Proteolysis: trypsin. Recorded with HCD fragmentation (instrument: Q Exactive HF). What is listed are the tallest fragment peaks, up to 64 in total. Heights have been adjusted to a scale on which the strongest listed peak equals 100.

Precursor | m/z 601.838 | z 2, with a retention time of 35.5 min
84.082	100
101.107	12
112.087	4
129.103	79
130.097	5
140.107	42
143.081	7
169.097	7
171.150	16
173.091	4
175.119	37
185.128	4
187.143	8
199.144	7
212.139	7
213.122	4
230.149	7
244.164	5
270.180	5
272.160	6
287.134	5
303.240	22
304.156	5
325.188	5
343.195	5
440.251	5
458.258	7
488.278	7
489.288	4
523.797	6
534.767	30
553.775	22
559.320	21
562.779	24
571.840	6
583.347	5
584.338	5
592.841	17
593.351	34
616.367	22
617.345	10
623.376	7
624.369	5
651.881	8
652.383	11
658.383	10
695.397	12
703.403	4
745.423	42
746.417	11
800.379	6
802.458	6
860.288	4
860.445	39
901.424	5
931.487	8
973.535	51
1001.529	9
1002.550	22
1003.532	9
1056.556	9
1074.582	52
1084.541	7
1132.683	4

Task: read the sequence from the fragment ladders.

With a charge of 2+, the precursor at m/z 601.838 amounts to 1201.661 Da as a neutral molecule.

y ions, from the C-terminus, starting at water plus a proton (19.018):
y1 175.119: +156.101 = R
y2 304.156: +129.037 = E
y? 488.278: +184.122 = perhaps A + L/I (order unknown)
y? 559.320: +71.042 = A
y? 658.383: +99.063 = V
y? 745.423: +87.040 = S
y? 860.445: +115.022 = D
y? 973.535: +113.090 = L/I
y? 1074.582: +101.047 = T
Whole peptide (MH+) minus the last y ion: 128.09 = K

b series, read from the N-terminus, beginning at a proton (1.007):
b2 230.149: +229.142 = perhaps K + T (order unknown)
b4 458.258: +228.109 = perhaps D + L/I, or E + V, or M + P (order unknown)

The steps fix KTLDSVA(184.122 Da)ER, where a mass stands for residues that they leave open. Each L may be isoleucine.

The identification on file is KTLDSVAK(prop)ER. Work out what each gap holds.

- K(prop): calculated 184.121, observed 184.122
Total: 1201.667 Da calculated, 1201.661 Da from the precursor.

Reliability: good, 90%
Labelled peaks: 84.08 = K-NH3 immonium | 1074.58 = y9 | 973.54 = y8 | 745.42 = y6 | 860.45 = y7 | 175.12 = y1 | 559.32 = y4 | 592.84 = prec-H2O++ | 101.11 = a1 | 658.38 = y5 | 1056.56 = y9-H2O | 212.14 = b2-H2O | 488.28 = y3 | 230.15 = b2 | 458.26 = b4 | 287.13 = y2-NH3 | 440.25 = b4-H2O | 304.16 = y2 | 213.12 = b2-NH3 | 112.09 = R-NH3 immonium